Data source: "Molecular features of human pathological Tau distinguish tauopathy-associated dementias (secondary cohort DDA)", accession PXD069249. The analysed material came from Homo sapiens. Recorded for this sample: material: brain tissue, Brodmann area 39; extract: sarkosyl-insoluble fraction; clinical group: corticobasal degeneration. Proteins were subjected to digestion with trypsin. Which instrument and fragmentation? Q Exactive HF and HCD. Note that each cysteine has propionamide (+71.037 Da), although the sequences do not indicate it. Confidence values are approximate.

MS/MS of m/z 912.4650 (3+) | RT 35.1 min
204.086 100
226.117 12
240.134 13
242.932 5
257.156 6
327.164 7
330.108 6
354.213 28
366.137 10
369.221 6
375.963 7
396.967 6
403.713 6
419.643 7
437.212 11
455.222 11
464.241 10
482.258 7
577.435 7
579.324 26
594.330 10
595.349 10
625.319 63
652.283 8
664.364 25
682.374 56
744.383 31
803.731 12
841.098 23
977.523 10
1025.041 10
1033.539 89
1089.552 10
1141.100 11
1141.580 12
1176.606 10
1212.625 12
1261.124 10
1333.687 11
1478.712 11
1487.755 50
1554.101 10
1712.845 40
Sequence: GSAPAASQPAGKPQPGPSTATGPQPAGPPR
Match probability: 90%
Next best: none
Formula: C117H187N37O39 | Calculated monoisotopic mass: 2734.3787 Da | Precursor mass error: -2.0 ppm | Share of listed intensity explained: 47% | Bonds covered: 9 of 29 | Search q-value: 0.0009 | Protein match: Protein bassoon (BSN, Q9UPA5) | Location: 3809-3838 | Protein's organism: Homo sapiens | Observed mass: 2734.373 Da | Order not fixed by the main ion series: G1-A5, S7-Q8, P9-K12, P13-Q14, P15-G16, P17-A20, T21-Q24, P25-G27, P28-R30
What each peak is:
y22++ 1033.539
y16 1487.755
y18 1712.845
y16++ 744.383
KPQ internal 354.213
PAGKPQ internal 579.324
APA internal 240.134
PAG internal 226.117
y24++ 1141.100
b6 455.222
y14 1333.687
b6-H2O 437.212
y6 594.330
y25++ 1176.606
y10 977.523
y22-NH3++ 1025.041
SAPA internal 327.164
y3 369.221